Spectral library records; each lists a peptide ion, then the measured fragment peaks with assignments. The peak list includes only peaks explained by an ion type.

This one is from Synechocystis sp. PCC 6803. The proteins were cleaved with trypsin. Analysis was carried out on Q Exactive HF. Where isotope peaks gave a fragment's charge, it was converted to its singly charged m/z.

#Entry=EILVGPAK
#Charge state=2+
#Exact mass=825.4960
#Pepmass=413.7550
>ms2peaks
Mz:102.055 rel:2 annotation:a(1)
Mz:127.087 rel:3 annotation:int. GP-CO
Mz:129.102 rel:7 annotation:y(1)-H2O
Mz:130.086 rel:3 annotation:y(1)-NH3
Mz:147.113 rel:9 annotation:y(1)
Mz:155.081 rel:5 annotation:int. GP
Mz:185.165 rel:13 annotation:int. LV-CO
Mz:200.139 rel:1 annotation:y(2)-H2O
Mz:213.159 rel:5 annotation:int. LV
Mz:215.139 rel:46 annotation:a(2)
Mz:218.150 rel:5 annotation:y(2)
Mz:225.123 rel:5 annotation:b(2)-H2O
Mz:226.118 rel:6 annotation:int. GPA
Mz:243.134 rel:8 annotation:b(2)
Mz:297.191 rel:4 annotation:y(3)-H2O
Mz:315.202 rel:17 annotation:y(3)
Mz:325.186 rel:3 annotation:int. VGPA
Mz:338.207 rel:17 annotation:b(3)-H2O
Mz:354.213 rel:3 annotation:y(4)-H2O
Mz:372.223 rel:100 annotation:y(4)
Mz:471.292 rel:41 annotation:y(5)
Mz:584.376 rel:43 annotation:y(6)
Certainty: high